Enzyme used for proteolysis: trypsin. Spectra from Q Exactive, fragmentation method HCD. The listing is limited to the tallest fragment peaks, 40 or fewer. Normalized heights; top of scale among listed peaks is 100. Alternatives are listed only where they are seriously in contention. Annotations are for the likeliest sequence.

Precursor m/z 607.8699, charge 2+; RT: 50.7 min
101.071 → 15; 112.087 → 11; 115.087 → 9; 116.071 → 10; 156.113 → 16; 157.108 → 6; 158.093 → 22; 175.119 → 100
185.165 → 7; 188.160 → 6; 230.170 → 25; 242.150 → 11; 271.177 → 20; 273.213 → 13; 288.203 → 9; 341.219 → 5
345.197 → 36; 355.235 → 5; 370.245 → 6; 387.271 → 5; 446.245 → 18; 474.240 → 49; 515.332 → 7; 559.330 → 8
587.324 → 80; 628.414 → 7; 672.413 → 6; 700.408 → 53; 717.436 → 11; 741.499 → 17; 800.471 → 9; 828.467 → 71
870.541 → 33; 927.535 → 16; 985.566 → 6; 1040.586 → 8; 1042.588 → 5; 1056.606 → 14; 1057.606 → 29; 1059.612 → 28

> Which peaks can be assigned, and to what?
175.12: y1 | 288.20: y2 | 387.27: y3 | 515.33: y4 | 628.41: y5 | 741.50: y6 | 870.54: y7 | 345.20: b1 | 474.24: b2 | 587.32: b3 | 700.41: b4 | 828.47: b5 | 927.54: b6 | 157.11: y1-H2O | 158.09: y1-NH3 | 271.18: y2-NH3 | 370.25: y3-NH3 | 446.25: a2 | 559.33: a3 | 672.41: a4 | 800.47: a5 | 242.15: int LQ | 341.22: int LQV | 355.24: int LLQ | 101.07: Imm-Q | 112.09: Imm-R-NH3 | 230.17: cleaved tag

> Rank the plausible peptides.
(tmt)-DELLQVLR - near certain, 99%

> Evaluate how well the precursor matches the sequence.
The calculated m/z comes out at 607.8689, for an error of +1.6 ppm.

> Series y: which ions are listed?
y1, y2, y3, y4, y5, y6 and y7.

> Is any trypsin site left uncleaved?
None present.

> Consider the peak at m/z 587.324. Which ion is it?
That peak, m/z 587.324, is b3: the first 3 residues (DEL), charge 1+.